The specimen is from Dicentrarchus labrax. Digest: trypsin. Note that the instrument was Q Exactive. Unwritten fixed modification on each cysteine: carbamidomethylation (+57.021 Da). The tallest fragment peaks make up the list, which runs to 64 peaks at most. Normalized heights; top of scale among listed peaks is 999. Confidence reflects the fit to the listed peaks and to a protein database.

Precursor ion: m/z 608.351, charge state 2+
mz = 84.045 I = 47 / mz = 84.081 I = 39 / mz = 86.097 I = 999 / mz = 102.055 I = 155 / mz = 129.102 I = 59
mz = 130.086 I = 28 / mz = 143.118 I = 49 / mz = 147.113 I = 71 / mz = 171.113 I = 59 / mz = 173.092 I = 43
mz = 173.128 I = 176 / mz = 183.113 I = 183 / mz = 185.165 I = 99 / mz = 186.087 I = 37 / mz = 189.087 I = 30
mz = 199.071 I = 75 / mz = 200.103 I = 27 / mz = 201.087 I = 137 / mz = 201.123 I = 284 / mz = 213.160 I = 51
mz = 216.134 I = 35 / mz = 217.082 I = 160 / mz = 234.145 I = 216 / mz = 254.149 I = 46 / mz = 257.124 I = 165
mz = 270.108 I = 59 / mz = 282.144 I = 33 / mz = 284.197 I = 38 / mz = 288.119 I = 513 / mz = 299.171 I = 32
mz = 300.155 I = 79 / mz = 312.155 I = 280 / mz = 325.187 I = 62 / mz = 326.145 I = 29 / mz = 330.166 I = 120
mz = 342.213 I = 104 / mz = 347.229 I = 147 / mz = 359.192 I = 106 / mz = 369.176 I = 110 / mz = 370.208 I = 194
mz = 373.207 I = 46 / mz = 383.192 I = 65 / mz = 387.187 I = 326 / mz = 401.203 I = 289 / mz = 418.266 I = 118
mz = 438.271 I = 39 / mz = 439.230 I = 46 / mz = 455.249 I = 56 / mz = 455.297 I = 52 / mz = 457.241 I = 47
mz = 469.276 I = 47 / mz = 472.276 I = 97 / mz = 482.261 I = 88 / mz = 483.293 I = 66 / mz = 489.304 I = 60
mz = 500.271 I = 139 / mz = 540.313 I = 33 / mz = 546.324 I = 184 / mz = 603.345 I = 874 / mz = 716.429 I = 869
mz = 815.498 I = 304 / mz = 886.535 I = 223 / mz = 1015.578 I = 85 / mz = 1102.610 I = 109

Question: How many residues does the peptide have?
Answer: Length: 13 residues.

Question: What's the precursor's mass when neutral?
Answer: 1214.687 Da, from (m/z − 1.00728) × 2.

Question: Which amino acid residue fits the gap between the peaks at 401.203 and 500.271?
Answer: The separation is 99.068, consistent with valine (V) at residue mass 99.068.

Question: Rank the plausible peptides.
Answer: {"ISEAVIGGAALSK": "very strong"}

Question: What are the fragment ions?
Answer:
| m/z | ion |
|---|---|
| 147.113 | y1 |
| 234.145 | y2 |
| 347.229 | y3 |
| 418.266 | y4 |
| 489.304 | y5 |
| 546.324 | y6 |
| 603.345 | y7 |
| 716.429 | y8 |
| 815.498 | y9 |
| 886.535 | y10 |
| 1015.578 | y11 |
| 1102.610 | y12 |
| 201.123 | b2 |
| 330.166 | b3 |
| 401.203 | b4 |
| 500.271 | b5 |
| 129.102 | y1-H2O |
| 130.086 | y1-NH3 |
| 216.134 | y2-H2O |
| 472.276 | y5-NH3 |
| 183.113 | b2-H2O |
| 312.155 | b3-H2O |
| 383.192 | b4-H2O |
| 482.261 | b5-H2O |
| 173.128 | a2 |
| 373.207 | a4 |
| 143.118 | int AV-CO |
| 171.113 | int AV |
| 173.092 | int EA-CO |
| 185.165 | int VI-CO |
| 186.087 | int GGA |
| 189.087 | int SE-CO |
| 199.071 | int SE-H2O |
| 200.103 | int GAA |
| 201.087 | int EA |
| 213.160 | int VI |
| 217.082 | int SE |
| 257.124 | int GGAA |
| 270.108 | int SEA-H2O |
| 282.144 | int EAV-H2O |
| 284.197 | int AVI |
| 288.119 | int SEA |
| 299.171 | int IGGA |
| 300.155 | int EAV |
| 387.187 | int SEAV |
| 84.045 | imm. E-H2O |
| 84.081 | imm. K-NH3 |
| 86.097 | imm. L/I |
| 102.055 | imm. E |

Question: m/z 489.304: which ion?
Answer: The peak at m/z 489.304 is the ion y5, which here means the last 5 residues (AALSK), charge 1+.

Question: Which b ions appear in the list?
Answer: b2, b3, b4 and b5.

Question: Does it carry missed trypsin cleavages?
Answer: Zero missed sites.